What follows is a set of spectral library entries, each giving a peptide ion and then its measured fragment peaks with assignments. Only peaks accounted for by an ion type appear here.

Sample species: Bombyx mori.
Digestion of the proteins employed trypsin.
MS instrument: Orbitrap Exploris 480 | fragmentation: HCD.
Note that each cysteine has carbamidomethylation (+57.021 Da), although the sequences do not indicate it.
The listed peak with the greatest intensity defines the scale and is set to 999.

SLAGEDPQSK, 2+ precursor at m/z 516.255
* Masse 129.103, Int. 248 <y(1)-H2O>
* Masse 130.087, Int. 61 <y(1)-NH3>
* Masse 147.114, Int. 107 <y(1)>
* Masse 173.130, Int. 999 <a(2)>
* Masse 201.125, Int. 345 <b(2)>
* Masse 234.146, Int. 51 <y(2)>
* Masse 313.150, Int. 29 <internal PQS>
* Masse 373.137, Int. 32 <internal AGED>
* Masse 459.260, Int. 400 <y(4)>
* Masse 703.335, Int. 43 <y(6)>
* Masse 760.352, Int. 178 <y(7)>
* Masse 831.392, Int. 378 <y(8)>
Probability correct: 0.99

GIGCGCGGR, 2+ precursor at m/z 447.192
* Masse 112.088, Int. 16 <immonium R-NH3>
* Masse 133.044, Int. 50 <immonium C(cam)>
* Masse 143.119, Int. 999 <a(2)>
* Masse 158.093, Int. 26 <y(1)-NH3>
* Masse 175.120, Int. 92 <y(1)>
* Masse 200.140, Int. 79 <a(3)>
* Masse 228.136, Int. 81 <b(3)>
* Masse 289.163, Int. 46 <y(3)>
* Masse 449.195, Int. 31 <y(4)>
* Masse 489.193, Int. 21 <y(5)-NH3>
* Masse 506.218, Int. 200 <y(5)>
* Masse 649.222, Int. 21 <y(6)-NH3>
* Masse 666.250, Int. 260 <y(6)>
* Masse 723.271, Int. 680 <y(7)>
Probability correct: 0.99

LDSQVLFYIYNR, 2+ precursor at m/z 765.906
* Masse 175.072, Int. 50 <internal DS-CO>
* Masse 175.120, Int. 133 <y(1)>
* Masse 185.056, Int. 44 <internal DS-H2O>
* Masse 185.167, Int. 25 <internal VL-CO>
* Masse 198.090, Int. 31 <internal SQ-H2O>
* Masse 200.141, Int. 56 <internal QV-CO>
* Masse 203.068, Int. 50 <internal DS>
* Masse 213.162, Int. 30 <internal VL>
* Masse 216.100, Int. 119 <internal SQ>
* Masse 228.137, Int. 52 <internal QV>
* Masse 229.120, Int. 127 <b(2)>
* Masse 233.166, Int. 26 <internal LF-CO>
* Masse 261.161, Int. 43 <internal LF>
* Masse 272.137, Int. 49 <y(2)-NH3>
* Masse 277.157, Int. 27 <internal YI>
* Masse 289.163, Int. 88 <y(2)>
* Masse 297.157, Int. 27 <internal SQV-H2O>
* Masse 298.141, Int. 57 <b(3)-H2O>
* Masse 313.117, Int. 178 <internal DSQ-H2O>
* Masse 315.169, Int. 114 <internal SQV>
* Masse 316.150, Int. 51 <b(3)>
* Masse 331.128, Int. 211 <internal DSQ>
* Masse 341.220, Int. 37 <internal QVL>
* Masse 424.226, Int. 64 <internal LFY>
* Masse 426.201, Int. 99 <b(4)-H2O>
* Masse 427.190, Int. 36 <b(4)-NH3>
* Masse 430.196, Int. 166 <internal DSQV>
* Masse 435.200, Int. 69 <y(3)-NH3>
* Masse 444.214, Int. 67 <b(4)>
* Masse 452.227, Int. 178 <y(3)>
* Masse 515.285, Int. 115 <a(5)>
* Masse 525.269, Int. 46 <b(5)-H2O>
* Masse 526.256, Int. 41 <b(5)-NH3>
* Masse 543.282, Int. 109 <b(5)>
* Masse 565.313, Int. 183 <y(4)>
* Masse 728.378, Int. 451 <y(5)>
* Masse 858.425, Int. 26 <y(6)-NH3>
* Masse 875.447, Int. 791 <y(6)>
* Masse 971.512, Int. 37 <y(7)-NH3>
* Masse 988.532, Int. 999 <y(7)>
* Masse 1087.601, Int. 405 <y(8)>
* Masse 1198.634, Int. 49 <y(9)-NH3>
* Masse 1215.653, Int. 123 <y(9)>
* Masse 1302.694, Int. 79 <y(10)>
* Masse 1417.716, Int. 114 <y(11)>
Probability correct: 0.99

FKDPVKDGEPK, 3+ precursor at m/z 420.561
* Masse 147.114, Int. 999 <y(1)>
* Masse 226.157, Int. 143 <y(2)-H2O>
* Masse 244.167, Int. 689 <y(2)>
* Masse 276.174, Int. 112 <b(2)>
* Masse 391.201, Int. 283 <b(3)>
* Masse 435.244, Int. 177 <y(8)++>
* Masse 545.261, Int. 207 <y(5)>
* Masse 626.319, Int. 137 <internal PVKDGE>
* Masse 673.358, Int. 244 <y(6)>
* Masse 772.426, Int. 69 <y(7)>
Probability correct: 0.99